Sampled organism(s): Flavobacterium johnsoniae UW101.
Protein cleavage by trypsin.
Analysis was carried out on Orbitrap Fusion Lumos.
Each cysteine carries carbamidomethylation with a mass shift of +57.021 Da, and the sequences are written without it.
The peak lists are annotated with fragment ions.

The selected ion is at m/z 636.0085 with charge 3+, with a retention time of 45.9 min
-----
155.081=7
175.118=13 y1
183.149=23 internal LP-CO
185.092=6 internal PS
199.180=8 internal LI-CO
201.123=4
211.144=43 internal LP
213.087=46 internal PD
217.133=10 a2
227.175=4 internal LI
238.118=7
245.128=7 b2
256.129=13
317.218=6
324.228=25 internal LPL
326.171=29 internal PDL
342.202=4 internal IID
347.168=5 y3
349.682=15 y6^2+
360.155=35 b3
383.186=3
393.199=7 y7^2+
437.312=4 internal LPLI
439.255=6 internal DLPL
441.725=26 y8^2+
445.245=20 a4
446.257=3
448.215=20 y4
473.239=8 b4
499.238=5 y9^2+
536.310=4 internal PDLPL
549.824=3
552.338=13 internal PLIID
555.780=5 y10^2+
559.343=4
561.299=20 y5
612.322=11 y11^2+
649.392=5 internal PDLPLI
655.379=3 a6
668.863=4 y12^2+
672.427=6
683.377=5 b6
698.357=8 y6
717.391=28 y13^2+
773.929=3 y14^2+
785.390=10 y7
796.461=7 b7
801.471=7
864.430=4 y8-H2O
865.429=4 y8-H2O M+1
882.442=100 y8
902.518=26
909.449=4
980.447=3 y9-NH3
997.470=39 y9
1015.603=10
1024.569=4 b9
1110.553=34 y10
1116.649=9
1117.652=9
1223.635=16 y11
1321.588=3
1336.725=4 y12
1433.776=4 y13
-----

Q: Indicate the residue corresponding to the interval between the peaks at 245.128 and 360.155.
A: They sit 115.027 apart, and that matches aspartate (D) (residue mass 115.027).

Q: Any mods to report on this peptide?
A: No modifications to list.

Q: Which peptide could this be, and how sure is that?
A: FPDLPLIIDPSHITGDR (0.99)

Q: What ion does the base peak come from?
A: Ion y8 is the peak at m/z 882.442: the last 8 residues (PSHITGDR), charge 1+.

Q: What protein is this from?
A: chorismate mutase (Fjoh_0514, A5FML3), residues 192 to 208.

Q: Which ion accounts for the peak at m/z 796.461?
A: Peak at m/z 796.461, assigned b7: the first 7 residues (FPDLPLI), charge 1+.